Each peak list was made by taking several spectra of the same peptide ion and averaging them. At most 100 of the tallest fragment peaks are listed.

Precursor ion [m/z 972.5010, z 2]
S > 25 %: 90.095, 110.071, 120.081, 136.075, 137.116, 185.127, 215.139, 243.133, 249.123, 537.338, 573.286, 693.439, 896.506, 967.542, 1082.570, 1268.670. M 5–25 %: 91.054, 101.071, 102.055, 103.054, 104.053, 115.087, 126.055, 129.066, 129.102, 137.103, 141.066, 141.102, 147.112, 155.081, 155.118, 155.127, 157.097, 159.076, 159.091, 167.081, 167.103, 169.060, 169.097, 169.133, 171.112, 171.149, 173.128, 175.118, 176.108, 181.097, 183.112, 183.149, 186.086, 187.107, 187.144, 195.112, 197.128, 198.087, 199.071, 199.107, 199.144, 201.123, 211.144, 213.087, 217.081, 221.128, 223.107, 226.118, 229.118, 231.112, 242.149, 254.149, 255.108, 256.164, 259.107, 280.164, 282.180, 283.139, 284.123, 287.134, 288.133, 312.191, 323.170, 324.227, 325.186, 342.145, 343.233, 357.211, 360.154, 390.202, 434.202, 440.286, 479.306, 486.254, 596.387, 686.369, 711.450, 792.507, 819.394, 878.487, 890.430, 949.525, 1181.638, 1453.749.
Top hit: LEFTGQSVDAPLLSETAR[Label:13C(6)15N(4)] [almost certain]
Modified residues: a heavy SILAC label on R18 | Formula: C78[13C]6H136N18[15N]4O30 | Monoisotopic mass: 1942.9875 Da | Explained intensity: 44% | Backbone bonds with an ion: 14 of 17 | Protein match: Methionine import ATP-binding protein MetN (metN, P30750) | Protein positions: 271-288 | Taxon: Escherichia coli | Order not shown by the fragments: L1-E2, G5-Q6, P11-L12
Annotated peaks:
mz,ion
101.071,Imm-Q
102.055,Imm-E
120.081,Imm-F
185.127,y(1)
215.139,a(2)
243.133,b(2)
256.164,y(2)
282.180,internal-APL
284.123,internal-DAP
287.134,internal-TGQ
324.227,internal-PLL
357.211,y(3)
390.202,b(3)
434.202,internal-FTGQ
486.254,y(4)
573.286,y(5)
686.369,y(6)
878.487,y(8)-H2O
896.506,y(8)
949.525,y(9)-H2O
967.542,y(9)
1082.570,y(10)
1181.638,y(11)
1268.670,y(12)
1453.749,y(14)

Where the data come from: The origin of the sample is Escherichia coli. Spectra were acquired by HCD fragmentation.